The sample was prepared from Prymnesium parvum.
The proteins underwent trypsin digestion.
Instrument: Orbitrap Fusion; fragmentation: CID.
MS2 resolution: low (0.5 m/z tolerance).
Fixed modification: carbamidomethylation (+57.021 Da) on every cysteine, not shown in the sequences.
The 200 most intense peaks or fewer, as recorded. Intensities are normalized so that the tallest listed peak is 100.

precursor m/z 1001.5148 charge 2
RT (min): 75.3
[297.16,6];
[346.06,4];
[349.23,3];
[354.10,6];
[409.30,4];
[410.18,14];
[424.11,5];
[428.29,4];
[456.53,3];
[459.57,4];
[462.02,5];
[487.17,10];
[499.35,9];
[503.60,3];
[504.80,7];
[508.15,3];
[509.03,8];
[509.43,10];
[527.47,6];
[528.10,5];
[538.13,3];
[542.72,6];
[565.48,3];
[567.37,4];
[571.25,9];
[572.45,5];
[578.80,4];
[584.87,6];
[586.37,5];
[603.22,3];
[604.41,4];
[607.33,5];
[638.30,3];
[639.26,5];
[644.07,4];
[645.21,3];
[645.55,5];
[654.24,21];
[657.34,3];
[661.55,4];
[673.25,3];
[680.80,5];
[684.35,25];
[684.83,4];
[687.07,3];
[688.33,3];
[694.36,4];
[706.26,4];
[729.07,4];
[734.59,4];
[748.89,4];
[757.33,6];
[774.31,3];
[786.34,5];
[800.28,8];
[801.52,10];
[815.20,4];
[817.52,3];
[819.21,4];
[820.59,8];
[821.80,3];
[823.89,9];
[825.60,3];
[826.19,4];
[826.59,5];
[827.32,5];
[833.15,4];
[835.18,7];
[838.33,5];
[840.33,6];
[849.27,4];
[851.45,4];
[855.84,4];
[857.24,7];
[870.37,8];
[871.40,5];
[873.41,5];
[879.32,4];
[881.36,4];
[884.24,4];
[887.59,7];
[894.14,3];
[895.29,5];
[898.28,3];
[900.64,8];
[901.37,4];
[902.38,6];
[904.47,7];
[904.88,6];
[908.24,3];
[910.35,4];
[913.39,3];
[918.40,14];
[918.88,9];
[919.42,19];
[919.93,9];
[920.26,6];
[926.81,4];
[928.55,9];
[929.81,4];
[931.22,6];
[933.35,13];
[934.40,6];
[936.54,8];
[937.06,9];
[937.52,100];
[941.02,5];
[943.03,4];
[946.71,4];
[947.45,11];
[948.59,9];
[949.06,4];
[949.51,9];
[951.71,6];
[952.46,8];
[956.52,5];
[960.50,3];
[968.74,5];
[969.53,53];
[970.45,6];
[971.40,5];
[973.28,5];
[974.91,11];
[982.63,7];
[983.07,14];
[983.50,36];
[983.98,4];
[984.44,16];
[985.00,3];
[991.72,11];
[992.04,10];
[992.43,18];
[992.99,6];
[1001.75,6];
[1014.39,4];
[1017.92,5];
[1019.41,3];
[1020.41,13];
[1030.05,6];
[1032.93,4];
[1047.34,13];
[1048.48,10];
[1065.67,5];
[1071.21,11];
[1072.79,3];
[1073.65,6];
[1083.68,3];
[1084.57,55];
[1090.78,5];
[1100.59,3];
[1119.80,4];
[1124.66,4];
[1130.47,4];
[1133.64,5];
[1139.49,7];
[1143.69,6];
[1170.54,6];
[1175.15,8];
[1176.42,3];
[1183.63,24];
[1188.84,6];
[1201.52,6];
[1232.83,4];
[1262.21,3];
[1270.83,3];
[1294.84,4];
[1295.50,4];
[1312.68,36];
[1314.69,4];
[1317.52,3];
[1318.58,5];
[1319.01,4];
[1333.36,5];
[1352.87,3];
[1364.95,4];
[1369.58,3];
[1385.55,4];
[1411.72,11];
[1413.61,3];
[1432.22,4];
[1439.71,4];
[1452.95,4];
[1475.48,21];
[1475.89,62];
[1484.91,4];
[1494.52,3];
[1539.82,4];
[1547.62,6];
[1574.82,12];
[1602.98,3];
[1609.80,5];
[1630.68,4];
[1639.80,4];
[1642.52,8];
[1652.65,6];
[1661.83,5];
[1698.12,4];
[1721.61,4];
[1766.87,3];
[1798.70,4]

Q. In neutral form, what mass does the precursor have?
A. 2001.015 Da, which is the difference m/z − 1.00728 multiplied by 2.

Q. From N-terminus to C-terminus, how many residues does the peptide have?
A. A total of 18 residues.

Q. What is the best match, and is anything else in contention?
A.
1. LVNTVYEVM[+15.9949]PGVLTEHGK, probability 99%

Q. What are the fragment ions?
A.
937.52 → y(9)
1475.89 → y(13)
1084.57 → y(10)
1312.68 → y(12)
684.35 → y(6)
1183.63 → y(11)
919.42 → y(9)-H2O or b(17)-H2O^2
992.43 → p-H2O^2
918.40 → b(8)
410.18 → b(4)-H2O
1574.82 → y(14)
801.52 → b(7)-H2O
509.43 → b(5)-H2O
499.35 → a(5)
928.55 → b(17)^2
571.25 → y(5)
1661.83 → b(15)
428.29 → b(4)

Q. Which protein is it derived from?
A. Citrate synthase (AB1Y20_017497, A0AB34JKF2), residues 381 to 398.

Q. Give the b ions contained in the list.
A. b4, b8, b15 and b17.

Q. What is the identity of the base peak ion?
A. The annotation at m/z 937.52 is y(9), which stands for the last 9 residues (PGVLTEHGK), charge 1+.